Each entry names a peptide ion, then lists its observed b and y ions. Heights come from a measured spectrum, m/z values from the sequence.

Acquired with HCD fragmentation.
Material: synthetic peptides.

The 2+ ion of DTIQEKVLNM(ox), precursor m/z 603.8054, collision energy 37
166.053 100 y1
217.082 92 b2
280.096 89 y2
458.225 19 b4
587.267 18 b5
620.344 45 y5
749.386 55 y6
814.430 25 b7
877.445 20 y7

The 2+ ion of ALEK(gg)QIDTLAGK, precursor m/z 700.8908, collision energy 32
147.113 17 y1
185.128 52 b2
204.134 82 y2
275.171 76 y3
314.171 10 b3
388.255 25 y4
489.303 47 y5
544.309 42 y9(2+)
556.309 19 b4
604.330 76 y6
608.830 19 y10(2+)
665.372 15 y11(2+)
684.367 12 b5
717.414 85 y7
797.452 8 b6
845.473 100 y8
912.479 6 b7
1013.526 10 b8
1087.611 44 y9
1126.610 6 b9
1197.647 5 b10
1216.653 34 y10

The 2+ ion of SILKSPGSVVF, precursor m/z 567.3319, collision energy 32
166.086 68 y1
201.123 32 b2
265.155 47 y2
314.207 7 b3
385.724 6 b8(2+)
435.258 2 b9(2+)
442.302 8 b4
529.334 19 b5
605.329 12 y6
626.387 1 b6
683.409 7 b7
692.361 6 y7
770.441 55 b8
820.456 10 y8
869.509 100 b9
933.540 19 y9
968.578 9 b10

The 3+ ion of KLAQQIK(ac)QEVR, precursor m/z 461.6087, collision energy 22
175.119 9 y1
221.145 2 b4(2+)
242.186 3 b2
266.148 7 y4(2+)
274.187 13 y2
285.174 13 b5(2+)
313.223 5 b3
351.201 19 y5(2+)
403.230 23 y3
407.743 11 y6(2+)
426.769 20 b7(2+)
441.282 8 b4
471.772 6 y7(2+)
490.798 2 b8(2+)
531.289 100 y4
535.801 2 y8(2+)
555.319 2 b9(2+)
569.341 42 b5
571.320 5 y9(2+)
682.425 31 b6
701.394 69 y5
814.478 9 y6
852.530 6 b7

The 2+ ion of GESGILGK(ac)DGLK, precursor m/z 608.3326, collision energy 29
147.113 4 y1
187.071 24 b2
274.103 7 b3
317.218 9 y3
331.125 10 b4
386.732 5 y7(2+)
432.245 8 y4
444.209 13 b5
515.301 3 y10(2+)
557.293 4 b6
602.351 6 y5
659.372 88 y6
772.456 100 y7
885.540 10 y8
942.562 19 y9
1029.594 22 y10

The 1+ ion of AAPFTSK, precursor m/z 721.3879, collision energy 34
143.081 1 b2
147.113 7 y1
234.145 12 y2
240.134 11 b3
335.193 45 y3
387.203 4 b4
482.261 10 y4
488.250 5 b5
575.282 2 b6
579.314 100 y5
650.351 8 y6

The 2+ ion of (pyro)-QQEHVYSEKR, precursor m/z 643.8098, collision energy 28
175.119 32 y1
240.098 7 b2
303.214 60 y2
432.257 6 y3
459.743 52 y7(2+)
506.199 67 b4
519.289 29 y4
524.265 13 y8(2+)
605.268 56 b5
682.352 100 y5
768.331 17 b6
781.420 39 y6
855.363 3 b7
918.479 6 y7
984.406 16 b8
1047.522 2 y8
1112.501 8 b9

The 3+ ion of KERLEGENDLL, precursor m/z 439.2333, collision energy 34
132.102 63 y1
245.186 3 y2
328.690 2 b5(2+)
357.201 2 b6(2+)
414.246 3 b3
421.722 16 b7(2+)
478.743 28 b8(2+)
527.330 2 b4
536.257 100 b9(2+)
592.799 2 b10(2+)
656.373 9 b5
713.394 3 b6
842.437 8 b7
956.480 3 b8
1071.506 12 b9

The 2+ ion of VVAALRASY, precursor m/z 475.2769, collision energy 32
182.081 3 y1
199.144 30 b2
270.181 6 b3
341.218 1 b4
496.251 4 y4
609.336 9 y5
680.373 18 y6
751.410 100 y7
850.478 9 y8